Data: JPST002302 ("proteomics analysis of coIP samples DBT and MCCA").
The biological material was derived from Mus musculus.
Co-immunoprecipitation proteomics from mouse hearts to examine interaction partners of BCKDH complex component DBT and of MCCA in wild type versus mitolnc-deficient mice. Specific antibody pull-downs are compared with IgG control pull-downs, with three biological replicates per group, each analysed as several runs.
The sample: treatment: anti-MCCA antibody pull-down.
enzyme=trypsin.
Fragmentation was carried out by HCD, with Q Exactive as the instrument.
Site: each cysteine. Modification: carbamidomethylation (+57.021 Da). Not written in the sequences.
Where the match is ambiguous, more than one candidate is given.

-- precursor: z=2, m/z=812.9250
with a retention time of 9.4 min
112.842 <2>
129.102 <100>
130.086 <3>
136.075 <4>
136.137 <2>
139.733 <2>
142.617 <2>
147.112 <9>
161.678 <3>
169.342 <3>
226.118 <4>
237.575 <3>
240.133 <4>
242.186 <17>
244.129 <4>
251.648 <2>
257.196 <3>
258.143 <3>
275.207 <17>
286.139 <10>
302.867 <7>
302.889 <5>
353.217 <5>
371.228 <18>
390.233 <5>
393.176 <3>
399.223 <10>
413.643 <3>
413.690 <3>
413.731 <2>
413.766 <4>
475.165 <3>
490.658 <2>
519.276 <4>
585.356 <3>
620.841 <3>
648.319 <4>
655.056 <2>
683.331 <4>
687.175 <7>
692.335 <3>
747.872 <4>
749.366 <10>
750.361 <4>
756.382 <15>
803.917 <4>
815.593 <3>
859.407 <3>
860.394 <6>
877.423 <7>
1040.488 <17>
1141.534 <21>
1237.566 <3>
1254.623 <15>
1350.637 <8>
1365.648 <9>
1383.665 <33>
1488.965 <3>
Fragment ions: 129.102 is y1-H2O, 1383.665 is y11, 1141.534 is y9, 371.228 is b3, 242.186 is b2, 275.207 is y2, 1040.488 is y8, 1254.623 is y10, 756.382 is y12^2+, 749.366 is y6, 1365.648 is y11-H2O, 147.112 is y1, 1350.637 is b11, 877.423 is y7, 860.394 is y7-NH3, 390.233 is y3, 353.217 is b3-H2O, 244.129 is int(DK), 519.276 is y4, 683.331 is y11-H2O^2+, 648.319 is y5, 747.872 is y12-NH3^2+, 803.917 is precursor-H2O^2+, 240.133 is int(KE-H2O), 136.075 is immonium Y, 257.196 is y2-H2O, 393.176 is int(TYQ), 585.356 is b5, 692.335 is y11^2+, 130.086 is y1-NH3, 475.165 is int(TEED), 258.143 is int(KE), 859.407 is y7-H2O
Call: IKELTYQTEEDKK
Conf.: 99%
Error: -0.1 ppm; Source protein: Myosin-6 (Myh6, Q02566); Order not fixed by the main ion series: none